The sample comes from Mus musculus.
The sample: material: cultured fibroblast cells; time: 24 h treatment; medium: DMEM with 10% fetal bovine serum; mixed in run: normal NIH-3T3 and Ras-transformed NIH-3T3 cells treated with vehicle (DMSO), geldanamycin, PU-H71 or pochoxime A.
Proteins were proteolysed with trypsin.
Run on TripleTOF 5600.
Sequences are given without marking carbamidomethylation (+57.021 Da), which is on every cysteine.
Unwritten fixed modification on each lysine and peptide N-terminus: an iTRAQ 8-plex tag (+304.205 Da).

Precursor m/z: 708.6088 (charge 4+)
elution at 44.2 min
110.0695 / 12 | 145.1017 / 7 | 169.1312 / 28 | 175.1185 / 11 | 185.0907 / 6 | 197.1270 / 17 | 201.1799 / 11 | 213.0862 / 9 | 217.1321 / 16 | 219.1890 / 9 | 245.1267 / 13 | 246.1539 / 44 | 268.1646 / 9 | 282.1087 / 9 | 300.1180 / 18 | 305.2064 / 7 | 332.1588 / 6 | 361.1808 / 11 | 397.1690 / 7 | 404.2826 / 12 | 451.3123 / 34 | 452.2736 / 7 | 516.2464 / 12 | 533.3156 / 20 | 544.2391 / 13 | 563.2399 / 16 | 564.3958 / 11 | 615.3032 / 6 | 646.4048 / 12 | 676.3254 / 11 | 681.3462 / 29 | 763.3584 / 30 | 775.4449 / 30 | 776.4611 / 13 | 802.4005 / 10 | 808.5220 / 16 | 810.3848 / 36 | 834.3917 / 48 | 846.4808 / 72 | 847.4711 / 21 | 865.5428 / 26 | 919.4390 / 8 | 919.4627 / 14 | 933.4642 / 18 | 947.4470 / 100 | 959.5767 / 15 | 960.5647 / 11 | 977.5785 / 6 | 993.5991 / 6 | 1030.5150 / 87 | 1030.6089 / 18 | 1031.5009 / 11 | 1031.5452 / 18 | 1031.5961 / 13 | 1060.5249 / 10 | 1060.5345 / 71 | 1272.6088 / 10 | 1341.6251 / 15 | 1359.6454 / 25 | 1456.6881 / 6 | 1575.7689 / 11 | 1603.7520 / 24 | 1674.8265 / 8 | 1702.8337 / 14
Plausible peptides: {"FNDEHIPDSPFVVPVASLSDDAR": 0.99}
Chemical formula: C119[13C]7H191N32[15N]O41
Calculated mass: 2830.4080 Da
Bond coverage: 20 of 22
Source protein: Filamin-C (Flnc, Q8VHX6)
Position in protein: 2388-2410
Order not fixed by the main ion series: N2-D3, S19-D20
Explained peaks: b_5 (947.45) | y_10 (1030.52) | b_6 (1060.53) | y_8 (834.39) | y_2 (246.15) | b_4 (810.38) | y_7 (763.36) | b_3 (681.35) | int. VP-28 (169.13) | b_9 (1359.65) | b_11 (1603.75) | y_9 (933.46) | int. PDS (300.12) | int. VP (197.13) | y_5 (563.24) | int. PF-28 (217.13) | b_9-18 (1341.63) | b_12 (1702.83) | int. PDSPF (544.24) | int. PF (245.13) | Imm-H (110.07) | y_3 (361.18) | y_6 (676.33) | y_1 (175.12) | a_11 (1575.77) | b_8 (1272.61) | int. PDS-18 (282.11) | int. PVA (268.16) | int. PD (213.09) | y_16 (1674.83) | int. PDSP (397.17) | b_1 (452.27) | b_10 (1456.69) | int. SP (185.09) | int. SPF (332.16)
Probably co-isolated: VEIEAIAVQGPFIK [z=3] - y_2 (564.40) | b_3 (646.40) | b_4 (775.44) | y_4 (808.52) | b_5 (846.48) | y_5 (865.54) | y_6 (993.60) | b_7 (1030.61)